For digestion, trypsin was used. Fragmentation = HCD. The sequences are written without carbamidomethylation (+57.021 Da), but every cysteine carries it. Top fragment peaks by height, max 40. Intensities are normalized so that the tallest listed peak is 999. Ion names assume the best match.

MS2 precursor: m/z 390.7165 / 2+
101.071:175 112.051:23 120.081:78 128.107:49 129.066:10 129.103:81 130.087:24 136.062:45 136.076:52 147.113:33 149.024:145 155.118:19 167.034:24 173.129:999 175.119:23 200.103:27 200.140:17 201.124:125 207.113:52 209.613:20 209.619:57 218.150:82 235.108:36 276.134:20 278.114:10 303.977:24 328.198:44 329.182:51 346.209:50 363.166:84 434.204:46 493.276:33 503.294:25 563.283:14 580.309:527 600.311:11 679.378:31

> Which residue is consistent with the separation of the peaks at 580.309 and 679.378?
That is a gap of 99.069, so it matches valine (V) (residue mass 99.068).

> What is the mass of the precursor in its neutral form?
779.418 Da = 2 × (m/z − 1.00728).

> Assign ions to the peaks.
* 147.11 = y1
* 218.15 = y2
* 346.21 = y3
* 493.28 = y4
* 580.31 = y5
* 679.38 = y6
* 201.12 = b2
* 563.28 = b5
* 129.10 = y1-H2O
* 130.09 = y1-NH3
* 200.14 = y2-H2O
* 328.20 = y3-H2O
* 329.18 = y3-NH3
* 173.13 = a2
* 200.10 = internal QA
* 207.11 = internal SF-CO
* 235.11 = internal SF
* 276.13 = internal FQ
* 363.17 = internal SFQ
* 434.20 = internal SFQA
* 101.07 = imm Q
* 120.08 = imm F

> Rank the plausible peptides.
TVSFQAK [99%]